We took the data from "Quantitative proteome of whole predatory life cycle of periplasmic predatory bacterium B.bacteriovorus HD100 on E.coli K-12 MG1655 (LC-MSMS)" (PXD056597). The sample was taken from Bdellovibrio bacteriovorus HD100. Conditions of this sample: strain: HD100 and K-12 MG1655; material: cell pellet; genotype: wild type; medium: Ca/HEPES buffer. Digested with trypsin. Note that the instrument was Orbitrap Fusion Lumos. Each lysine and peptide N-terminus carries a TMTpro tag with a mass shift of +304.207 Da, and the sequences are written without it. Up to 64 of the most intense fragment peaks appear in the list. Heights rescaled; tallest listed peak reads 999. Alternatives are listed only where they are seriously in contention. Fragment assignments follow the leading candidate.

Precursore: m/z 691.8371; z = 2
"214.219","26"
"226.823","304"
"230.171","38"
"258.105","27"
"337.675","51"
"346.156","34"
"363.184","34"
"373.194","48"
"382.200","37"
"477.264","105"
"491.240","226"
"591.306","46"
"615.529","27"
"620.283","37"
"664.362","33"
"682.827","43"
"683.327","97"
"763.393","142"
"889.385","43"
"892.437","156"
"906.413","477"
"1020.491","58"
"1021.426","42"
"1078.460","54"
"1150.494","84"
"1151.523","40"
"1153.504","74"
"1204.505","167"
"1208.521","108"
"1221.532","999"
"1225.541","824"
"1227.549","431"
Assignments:
y3: 363.184
y4: 491.240
y5: 620.283
y8: 906.413
b2: 477.264
b3: 591.306
b5: 763.393
b6: 892.437
b7: 1020.491
b8: 1151.523
y3-NH3: 346.156
y8-NH3: 889.385
prec-H2O²⁺: 682.827
prec-NH3²⁺: 683.327
Proposed sequence: GDNTAEQMGR
Confidence: 99%
Mods: only the fixed ones
Species: Bdellovibrio bacteriovorus